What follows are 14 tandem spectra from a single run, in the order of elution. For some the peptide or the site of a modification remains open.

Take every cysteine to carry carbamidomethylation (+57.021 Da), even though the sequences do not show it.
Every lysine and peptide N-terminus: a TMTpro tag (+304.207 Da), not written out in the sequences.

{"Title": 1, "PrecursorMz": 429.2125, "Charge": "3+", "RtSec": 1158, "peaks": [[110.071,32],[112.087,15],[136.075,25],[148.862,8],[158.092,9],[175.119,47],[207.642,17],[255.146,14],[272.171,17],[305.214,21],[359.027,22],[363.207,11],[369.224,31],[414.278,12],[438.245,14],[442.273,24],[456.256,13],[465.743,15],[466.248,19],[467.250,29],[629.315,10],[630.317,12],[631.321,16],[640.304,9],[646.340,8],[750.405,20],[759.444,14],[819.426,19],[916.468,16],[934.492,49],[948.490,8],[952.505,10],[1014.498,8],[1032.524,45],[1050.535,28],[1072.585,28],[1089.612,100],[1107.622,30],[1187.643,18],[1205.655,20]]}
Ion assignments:
175.119,y1 +R
272.171,y2 +P
369.224,y3 +P
750.405,b4
158.092,y1-NH3
255.146,y2-NH3
438.245,y4-H3PO4
640.304,y6-H3PO4
819.426,b5-H3PO4
916.468,b6-H3PO4
112.087,Imm-R-NH3
305.214,intact tag
First choice: SRSDS(+79.97)PPR
Estimated confidence: probable, 95%
Precursor mass error: +0.7 ppm; Intensity explained: 27%; Taxon: Mus musculus

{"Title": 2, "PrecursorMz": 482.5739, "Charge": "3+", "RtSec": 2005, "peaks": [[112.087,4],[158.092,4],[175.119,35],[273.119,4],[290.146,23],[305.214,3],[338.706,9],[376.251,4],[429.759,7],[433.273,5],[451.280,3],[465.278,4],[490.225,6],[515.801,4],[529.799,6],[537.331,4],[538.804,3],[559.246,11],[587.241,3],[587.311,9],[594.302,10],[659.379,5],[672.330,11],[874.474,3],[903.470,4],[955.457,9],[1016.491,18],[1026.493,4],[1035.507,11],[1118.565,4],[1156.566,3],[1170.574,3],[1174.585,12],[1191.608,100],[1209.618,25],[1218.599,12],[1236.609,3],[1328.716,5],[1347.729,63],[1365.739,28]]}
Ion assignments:
175.119,y1 +R
290.146,y2 +D
490.225,y4 +AE
376.251,b1 +A
433.273,b2 +G
338.706,b4 2+ +SR
1156.566,b8
158.092,y1-NH3
273.119,y2-NH3
559.246,y5-H3PO4
672.330,y6-H3PO4
659.379,b4-NH3
429.759,b6-H3PO4 2+
465.278,b7-H3PO4 2+
529.799,b8-H3PO4 2+
587.311,b9-H3PO4 2+
112.087,Imm-R-NH3
305.214,intact tag
First choice: AGSRLS(+79.97)AEDR
Estimated confidence: confident, 99%
Precursor mass error: +0.2 ppm; Intensity explained: 31%; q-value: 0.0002; Taxon: Mus musculus

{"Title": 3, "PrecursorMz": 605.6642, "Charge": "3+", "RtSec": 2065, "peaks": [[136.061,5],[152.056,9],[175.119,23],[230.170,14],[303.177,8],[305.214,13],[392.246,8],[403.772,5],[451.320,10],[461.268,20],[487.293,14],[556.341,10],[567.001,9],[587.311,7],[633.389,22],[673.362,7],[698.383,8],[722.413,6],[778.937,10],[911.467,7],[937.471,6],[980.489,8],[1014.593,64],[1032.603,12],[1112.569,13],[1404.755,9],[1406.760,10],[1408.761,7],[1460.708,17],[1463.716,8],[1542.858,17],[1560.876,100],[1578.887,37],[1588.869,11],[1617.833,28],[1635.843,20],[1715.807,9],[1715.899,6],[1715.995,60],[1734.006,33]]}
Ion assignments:
175.119,y1 +R
487.293,y5
673.362,y7 +GE
911.467,y9 +HT
980.489,y10-H3PO4
403.772,b2-H3PO4 2+
722.413,b9-H3PO4 2+
1542.858,b10-H3PO4
305.214,intact tag
First choice: KS(+79.97)HTGEAAAVR
Estimated confidence: probable, 90%
Precursor mass error: +0.6 ppm; Intensity explained: 14%; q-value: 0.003; Taxon: Mus musculus

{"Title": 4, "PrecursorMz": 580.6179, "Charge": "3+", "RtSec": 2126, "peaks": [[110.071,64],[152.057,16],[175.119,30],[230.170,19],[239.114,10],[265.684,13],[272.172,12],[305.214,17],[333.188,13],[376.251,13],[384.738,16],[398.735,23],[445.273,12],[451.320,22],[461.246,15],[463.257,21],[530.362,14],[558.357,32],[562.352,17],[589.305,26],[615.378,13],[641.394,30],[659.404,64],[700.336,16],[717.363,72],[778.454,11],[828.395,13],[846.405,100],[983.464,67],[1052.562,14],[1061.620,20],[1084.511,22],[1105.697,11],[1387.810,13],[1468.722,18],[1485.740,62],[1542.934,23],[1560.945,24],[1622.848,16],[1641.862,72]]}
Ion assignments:
175.119,y1 +R
333.188,y3 +SA
461.246,y4 +Q
589.305,y5 +Q
717.363,y6 +Q
846.405,y7 +E
983.464,y8 +H
1084.511,y9 +T
376.251,b1 +A
700.336,y6-NH3
828.395,y7-H2O
445.273,b2-H3PO4
558.357,b3-H3PO4
659.404,b4-H3PO4
398.735,b5-H3PO4 2+
463.257,b6-H3PO4 2+
239.114,internal TH
110.071,Imm-H
305.214,intact tag
First choice: AS(+79.97)LTHEQQQSAR
Estimated confidence: confident, 99%
Precursor mass error: -0.3 ppm; Intensity explained: 58%; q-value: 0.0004; Taxon: Mus musculus

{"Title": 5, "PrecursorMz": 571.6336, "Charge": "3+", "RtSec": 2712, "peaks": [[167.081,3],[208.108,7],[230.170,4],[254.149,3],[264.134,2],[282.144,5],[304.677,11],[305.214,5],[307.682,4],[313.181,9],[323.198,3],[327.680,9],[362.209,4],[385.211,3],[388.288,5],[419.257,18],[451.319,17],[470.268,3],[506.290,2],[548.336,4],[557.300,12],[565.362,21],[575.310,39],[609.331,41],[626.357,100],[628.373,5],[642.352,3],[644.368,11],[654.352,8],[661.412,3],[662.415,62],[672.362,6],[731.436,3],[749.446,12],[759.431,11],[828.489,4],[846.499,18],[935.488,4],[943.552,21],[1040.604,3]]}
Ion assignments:
451.319,y1 +K
565.362,y2 +N
662.415,y3 +P
749.446,y4 +S
846.499,y5 +P
943.552,y6 +P
1040.604,y7 +P
419.257,b1 +N
506.290,b2 +S
548.336,y2-NH3
323.198,y3-NH3 2+
731.436,y4-H2O
828.489,y5-H2O
575.310,b3-H3PO4
672.362,b4-H3PO4
264.134,internal PPS-H2O
282.144,internal PPS
305.214,intact tag
First choice: NSS(+79.97)PPPSPNK
Estimated confidence: confident, 98%
Precursor mass error: -0.1 ppm; Intensity explained: 48%; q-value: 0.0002; Taxon: Mus musculus

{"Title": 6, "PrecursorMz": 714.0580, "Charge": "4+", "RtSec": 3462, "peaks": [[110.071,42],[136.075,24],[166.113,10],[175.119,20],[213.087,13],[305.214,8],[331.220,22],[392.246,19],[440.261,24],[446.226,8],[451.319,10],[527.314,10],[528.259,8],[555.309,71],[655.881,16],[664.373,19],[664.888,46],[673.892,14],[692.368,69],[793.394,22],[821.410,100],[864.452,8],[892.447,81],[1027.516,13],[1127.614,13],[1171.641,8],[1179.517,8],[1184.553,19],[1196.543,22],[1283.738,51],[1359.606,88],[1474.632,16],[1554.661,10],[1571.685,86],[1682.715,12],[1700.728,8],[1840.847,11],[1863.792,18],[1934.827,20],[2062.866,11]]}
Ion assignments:
175.119,y1 +R
331.220,y2 +R
166.113,y2 2+
793.394,y6
392.246,b1 +S
555.309,b2 +Y
692.368,b3 +H
821.410,b4 +E
892.447,b5 +A
528.259,b6 2+ +Y
1184.553,b7 +E
1196.543,y11-H3PO4
1359.606,y12-H3PO4
1474.632,y13-H3PO4
1571.685,y14-H3PO4
1700.728,y15-H3PO4
1863.792,y16-H3PO4
1934.827,y17-H3PO4
527.314,a2
664.373,a3
864.452,a5
213.087,internal PD
110.071,Imm-H
136.075,Imm-Y
305.214,intact tag
First choice: SYHEAYEPDYGGGYS(+79.97)PSYDRR
Estimated confidence: confident, 98%
Precursor mass error: -0.4 ppm; Intensity explained: 76%; Taxon: Mus musculus

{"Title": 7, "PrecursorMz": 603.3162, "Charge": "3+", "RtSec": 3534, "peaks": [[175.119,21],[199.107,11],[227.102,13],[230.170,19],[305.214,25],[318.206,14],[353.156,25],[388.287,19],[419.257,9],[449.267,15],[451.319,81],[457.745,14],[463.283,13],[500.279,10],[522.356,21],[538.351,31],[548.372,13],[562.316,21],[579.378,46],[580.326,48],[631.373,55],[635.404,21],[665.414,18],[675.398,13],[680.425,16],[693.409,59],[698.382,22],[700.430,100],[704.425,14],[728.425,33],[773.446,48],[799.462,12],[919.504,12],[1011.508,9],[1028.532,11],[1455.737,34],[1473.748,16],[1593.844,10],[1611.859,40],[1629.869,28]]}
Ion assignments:
451.319,y1 +K
538.351,y2 +S
635.404,y3 +P
318.206,y3 2+
580.326,b3 +TSS
693.409,b4 +L
919.504,b6 +PE
704.425,y4-H3PO4
562.316,b3-H2O
675.398,b4-H2O
665.414,a4
305.214,intact tag
First choice: TSSLPESS(+79.97)PSK
Estimated confidence: probable, 85%
Other candidates: TSSLPES(+79.97)SPSK (unlikely, 15%)
The peaks do not settle the modification site.
Precursor mass error: +0.3 ppm; Intensity explained: 34%; Taxon: Mus musculus

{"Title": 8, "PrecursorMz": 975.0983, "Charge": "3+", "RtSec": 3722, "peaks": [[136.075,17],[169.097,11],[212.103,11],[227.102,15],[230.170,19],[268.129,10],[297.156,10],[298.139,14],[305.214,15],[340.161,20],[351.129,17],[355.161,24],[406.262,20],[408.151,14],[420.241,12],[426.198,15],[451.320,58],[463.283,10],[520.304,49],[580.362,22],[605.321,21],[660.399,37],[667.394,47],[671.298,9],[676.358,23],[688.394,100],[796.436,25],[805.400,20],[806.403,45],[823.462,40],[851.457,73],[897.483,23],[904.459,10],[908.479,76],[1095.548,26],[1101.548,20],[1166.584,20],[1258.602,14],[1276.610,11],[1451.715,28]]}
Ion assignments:
451.320,y1 +K
580.362,y2 +E
667.394,y3 +S
796.436,y4 +E
897.483,y5 +T
406.262,b1 +T
463.283,b2 +G
520.304,b3 +G
688.394,b5 +PA
851.457,b6 +Y
908.479,b7 +G
1095.548,y7-H3PO4
1166.584,y8-H3PO4
1451.715,y11-H3PO4
1276.610,b11-H3PO4
660.399,a5
823.462,a6
169.097,internal PA
212.103,internal GGP
136.075,Imm-Y
305.214,intact tag
First choice: TGGPAYGPS(+79.97)SDPSTAS(+79.97)ETESEK
Estimated confidence: possible, 50%
Other candidates: TGGPAYGPSS(+79.97)DPSTAS(+79.97)ETESEK (possible, 45%)
The peaks do not settle the modification site.
Taxon: Mus musculus

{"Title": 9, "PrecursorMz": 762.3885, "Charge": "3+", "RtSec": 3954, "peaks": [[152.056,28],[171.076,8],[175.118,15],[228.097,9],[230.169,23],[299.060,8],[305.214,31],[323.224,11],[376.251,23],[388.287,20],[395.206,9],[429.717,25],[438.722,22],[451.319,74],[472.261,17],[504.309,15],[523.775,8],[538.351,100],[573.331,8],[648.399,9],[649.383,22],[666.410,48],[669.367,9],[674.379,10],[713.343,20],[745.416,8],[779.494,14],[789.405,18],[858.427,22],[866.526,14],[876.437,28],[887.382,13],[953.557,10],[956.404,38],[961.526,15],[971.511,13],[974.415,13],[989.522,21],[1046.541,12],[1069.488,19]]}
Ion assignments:
451.319,y1 +K
538.351,y2 +S
666.410,y3 +Q
779.494,y4 +L
866.526,y5 +S
953.557,y6 +S
376.251,b1 +A
504.309,b2 +Q
887.382,b5 +S(+79.97)TD
974.415,b6 +S
648.399,y3-H2O
649.383,y3-NH3
573.331,b3-H3PO4
674.379,b4-H3PO4
789.405,b5-H3PO4
876.437,b6-H3PO4
956.404,b6-H2O
989.522,b7-H3PO4
1069.488,b7-H2O
1046.541,b8-H3PO4
305.214,intact tag
First choice: AQS(+79.97)TDSLGTSSSLQSK
Estimated confidence: probable, 85%
Other candidates: AQST(+79.97)DSLGTSSSLQSK (unlikely, 10%)
The peaks do not settle the modification site.
Precursor mass error: -0.4 ppm; Intensity explained: 65%; Taxon: Mus musculus

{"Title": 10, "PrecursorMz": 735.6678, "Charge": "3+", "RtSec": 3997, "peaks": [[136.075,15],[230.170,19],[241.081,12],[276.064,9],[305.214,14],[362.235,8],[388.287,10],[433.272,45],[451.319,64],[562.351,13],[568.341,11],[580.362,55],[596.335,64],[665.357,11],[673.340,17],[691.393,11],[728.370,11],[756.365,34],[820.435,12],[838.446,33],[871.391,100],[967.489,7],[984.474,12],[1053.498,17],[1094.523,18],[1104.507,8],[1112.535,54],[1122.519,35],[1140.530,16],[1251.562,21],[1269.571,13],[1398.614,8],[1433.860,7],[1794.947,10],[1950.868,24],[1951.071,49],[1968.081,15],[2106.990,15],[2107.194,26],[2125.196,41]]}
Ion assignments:
451.319,y1 +K
580.362,y2 +E
838.446,y4 +EE
967.489,y5 +E
362.235,b1 +G
433.272,b2 +A
596.335,b3 +Y
756.365,b4 +C
871.391,b5 +D
984.474,b6 +L
562.351,y2-H2O
691.393,y3-H2O
820.435,y4-H2O
1053.498,b7-H3PO4
1140.530,b8-H3PO4
1269.571,b9-H3PO4
1398.614,b10-H3PO4
568.341,a3
728.370,a4
276.064,internal CD
136.075,Imm-Y
305.214,intact tag
First choice: GAYCDLS(+79.97)SEEEEK
Estimated confidence: likely, 70%
Other candidates: GAYCDLSS(+79.97)EEEEK (unlikely, 30%)
The peaks do not settle the modification site.
Taxon: Mus musculus

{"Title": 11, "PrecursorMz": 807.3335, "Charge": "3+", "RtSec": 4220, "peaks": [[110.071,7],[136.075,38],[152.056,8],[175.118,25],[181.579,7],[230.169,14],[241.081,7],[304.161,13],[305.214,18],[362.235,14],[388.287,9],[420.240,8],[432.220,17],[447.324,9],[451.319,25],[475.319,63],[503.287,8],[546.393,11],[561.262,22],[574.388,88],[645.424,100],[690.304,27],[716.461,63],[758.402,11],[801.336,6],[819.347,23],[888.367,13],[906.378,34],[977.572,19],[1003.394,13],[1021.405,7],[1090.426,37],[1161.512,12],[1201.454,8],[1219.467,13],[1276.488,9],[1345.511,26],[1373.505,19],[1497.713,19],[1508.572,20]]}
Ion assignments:
175.118,y1 +R
304.161,y2 +E
432.220,y3 +Q
561.262,y4 +E
690.304,y5 +E
819.347,y6 +E
906.378,y7 +S
1021.405,y8 +D
362.235,b1 +G
475.319,b2 +L
574.388,b3 +V
645.424,b4 +A
716.461,b5 +A
888.367,y7-H2O
1003.394,y8-H2O
1090.426,y9-H3PO4
1219.467,y10-H3PO4
1276.488,y11-H3PO4
447.324,a2
546.393,a3
801.336,precursor-H2O 3+
136.075,Imm-Y
305.214,intact tag
First choice: GLVAAYS(+79.97)GES(+79.97)DSEEEQER
Estimated confidence: probable, 85%
Other candidates: GLVAAYS(+79.97)GESDS(+79.97)EEEQER (unlikely, 10%)
The peaks do not settle the modification site.
Precursor mass error: -0.1 ppm; Intensity explained: 74%; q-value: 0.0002; Taxon: Mus musculus

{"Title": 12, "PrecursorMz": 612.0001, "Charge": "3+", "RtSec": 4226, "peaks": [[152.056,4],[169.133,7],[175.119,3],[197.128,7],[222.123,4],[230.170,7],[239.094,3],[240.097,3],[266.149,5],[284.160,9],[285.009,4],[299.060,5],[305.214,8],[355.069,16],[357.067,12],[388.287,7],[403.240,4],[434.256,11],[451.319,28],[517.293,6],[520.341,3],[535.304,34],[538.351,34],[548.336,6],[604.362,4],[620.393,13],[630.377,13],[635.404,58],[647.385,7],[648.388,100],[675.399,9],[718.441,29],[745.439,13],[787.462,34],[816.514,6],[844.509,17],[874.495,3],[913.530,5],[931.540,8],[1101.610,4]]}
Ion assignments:
451.319,y1 +K
538.351,y2 +S
635.404,y3 +P
434.256,b1 +E
535.304,b2 +T
648.388,b3 +L
745.439,b4 +P
844.509,b5 +V
931.540,b6 +S
520.341,y2-H2O
718.441,y4-H3PO4
403.240,y5-H3PO4 2+
517.293,b2-H2O
630.377,b3-H2O
913.530,b6-H2O
1101.610,b8-H3PO4
620.393,a3
816.514,a5
169.133,internal PV-CO
197.128,internal PV
266.149,internal PVS-H2O
284.160,internal PVS
305.214,intact tag
First choice: ETLPVSST(+79.97)PSK
Estimated confidence: probable, 95%
Precursor mass error: +0.2 ppm; Intensity explained: 77%; Taxon: Mus musculus

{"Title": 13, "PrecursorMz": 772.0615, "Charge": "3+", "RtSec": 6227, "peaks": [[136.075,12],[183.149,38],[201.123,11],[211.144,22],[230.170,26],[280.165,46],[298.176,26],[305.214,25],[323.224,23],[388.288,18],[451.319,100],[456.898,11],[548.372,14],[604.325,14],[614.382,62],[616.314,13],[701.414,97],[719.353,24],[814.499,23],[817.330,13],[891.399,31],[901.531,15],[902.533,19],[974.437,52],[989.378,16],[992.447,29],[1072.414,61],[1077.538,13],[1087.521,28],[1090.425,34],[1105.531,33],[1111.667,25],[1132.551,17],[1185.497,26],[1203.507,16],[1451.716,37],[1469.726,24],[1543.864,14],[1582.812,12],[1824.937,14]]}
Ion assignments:
451.319,y1 +K
614.382,y2 +Y
701.414,y3 +S
814.499,y4 +L
901.531,y5 +S
1111.667,y7 +PL
817.330,b4
989.378,b6 +GD
1090.425,b7 +T
1203.507,b8 +L
604.325,b3-H3PO4
719.353,b4-H3PO4
891.399,b6-H3PO4
992.447,b7-H3PO4
1072.414,b7-H2O
1105.531,b8-H3PO4
1185.497,b8-H2O
183.149,internal LP-CO
201.123,internal LS
211.144,internal LP
280.165,internal PLS-H2O
298.176,internal PLS
136.075,Imm-Y
305.214,intact tag
First choice: ST(+79.97)EDGDTLPLSLSYK
Estimated confidence: possible, 60%
Other candidates: S(+79.97)TEDGDTLPLSLSYK (possible, 40%)
The peaks do not settle the modification site.
Taxon: Mus musculus

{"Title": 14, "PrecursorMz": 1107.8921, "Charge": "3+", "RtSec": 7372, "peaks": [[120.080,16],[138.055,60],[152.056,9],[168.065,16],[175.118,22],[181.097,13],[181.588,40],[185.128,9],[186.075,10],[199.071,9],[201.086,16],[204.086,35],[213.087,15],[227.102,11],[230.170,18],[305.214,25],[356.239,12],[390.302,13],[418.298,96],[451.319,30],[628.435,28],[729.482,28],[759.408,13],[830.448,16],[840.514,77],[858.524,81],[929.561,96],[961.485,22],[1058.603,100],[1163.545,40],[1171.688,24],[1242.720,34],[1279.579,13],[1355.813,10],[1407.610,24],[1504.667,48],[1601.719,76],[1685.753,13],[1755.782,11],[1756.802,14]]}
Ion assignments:
175.118,y1 +R
759.408,y6
830.448,y7 +A
961.485,y8 +M
1163.545,y10 +SD
1407.610,y12 +ED
1504.667,y13 +P
1601.719,y14 +P
418.298,b1 +L
628.435,b3 +PL
729.482,b4 +T
858.524,b5 +E
929.561,b6 +A
1058.603,b7 +E
1171.688,b8 +L
1242.720,b9 +A
1355.813,b10 +L
1755.782,y16-H3PO4
840.514,b5-H2O
390.302,a1
185.128,internal LA
201.086,internal EA
227.102,internal PE
305.214,intact tag
First choice: LPLTEAELALIAT(+79.97)PPEDSDMASLQQQR
Estimated confidence: confident, 99%
Precursor mass error: +0.3 ppm; Intensity explained: 74%; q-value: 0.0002; Taxon: Mus musculus

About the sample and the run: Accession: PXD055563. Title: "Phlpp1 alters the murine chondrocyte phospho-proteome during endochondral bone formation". The analysed material came from Mus musculus. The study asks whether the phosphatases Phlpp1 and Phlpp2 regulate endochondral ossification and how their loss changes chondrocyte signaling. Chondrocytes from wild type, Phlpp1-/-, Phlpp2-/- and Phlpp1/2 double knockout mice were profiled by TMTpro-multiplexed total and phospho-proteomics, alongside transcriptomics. Proteolytic enzyme: trypsin. Acquired on Orbitrap Fusion Lumos.